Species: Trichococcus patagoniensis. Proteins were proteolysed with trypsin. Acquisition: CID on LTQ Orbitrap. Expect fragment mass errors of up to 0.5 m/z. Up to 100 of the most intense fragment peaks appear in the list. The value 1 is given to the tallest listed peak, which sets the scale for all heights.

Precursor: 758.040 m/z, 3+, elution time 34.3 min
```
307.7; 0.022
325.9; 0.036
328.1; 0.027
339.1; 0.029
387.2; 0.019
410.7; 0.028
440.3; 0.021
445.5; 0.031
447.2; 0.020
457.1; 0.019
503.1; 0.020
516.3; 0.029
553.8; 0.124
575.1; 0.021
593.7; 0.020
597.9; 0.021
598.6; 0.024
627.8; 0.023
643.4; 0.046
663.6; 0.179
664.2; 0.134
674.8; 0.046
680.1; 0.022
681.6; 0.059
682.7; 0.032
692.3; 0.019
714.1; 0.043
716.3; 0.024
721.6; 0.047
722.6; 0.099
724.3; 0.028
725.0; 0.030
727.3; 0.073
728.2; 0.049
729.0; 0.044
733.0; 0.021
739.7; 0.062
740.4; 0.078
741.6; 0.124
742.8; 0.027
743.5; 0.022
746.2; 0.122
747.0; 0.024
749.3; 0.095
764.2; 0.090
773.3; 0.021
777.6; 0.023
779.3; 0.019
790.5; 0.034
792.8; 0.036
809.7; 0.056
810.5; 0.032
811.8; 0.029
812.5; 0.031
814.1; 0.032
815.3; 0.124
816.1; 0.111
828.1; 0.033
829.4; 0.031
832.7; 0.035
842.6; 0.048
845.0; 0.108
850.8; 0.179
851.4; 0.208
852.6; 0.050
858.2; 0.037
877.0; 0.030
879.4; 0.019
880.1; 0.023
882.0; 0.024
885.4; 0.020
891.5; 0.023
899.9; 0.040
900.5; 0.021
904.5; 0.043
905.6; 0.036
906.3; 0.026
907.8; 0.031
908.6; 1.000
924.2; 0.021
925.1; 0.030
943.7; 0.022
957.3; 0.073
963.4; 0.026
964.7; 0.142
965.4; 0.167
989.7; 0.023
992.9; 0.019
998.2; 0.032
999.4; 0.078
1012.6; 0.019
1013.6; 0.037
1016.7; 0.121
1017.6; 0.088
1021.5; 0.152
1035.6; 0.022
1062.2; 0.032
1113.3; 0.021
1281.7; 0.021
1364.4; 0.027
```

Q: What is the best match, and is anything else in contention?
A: {"ETLLDAM[Oxidation]DHPENYPQLTIR": "99%"}

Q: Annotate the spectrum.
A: b(6) = 643.4, y(12)(2+) = 741.6, b(13)-18(2+) = 764.2, b(7) = 790.5, y(13)(2+) = 815.3, y(14)(2+) = 850.8, y(15)(2+) = 908.6, y(16)(2+) = 965.4, y(17)(2+) = 1021.5

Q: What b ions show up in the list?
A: b6 and b7.

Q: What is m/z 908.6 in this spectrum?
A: At m/z 908.6: y(15)(2+), corresponding to the last 15 residues (DAMDHPENYPQLTIR), charge 2+.

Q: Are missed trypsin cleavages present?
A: It has none.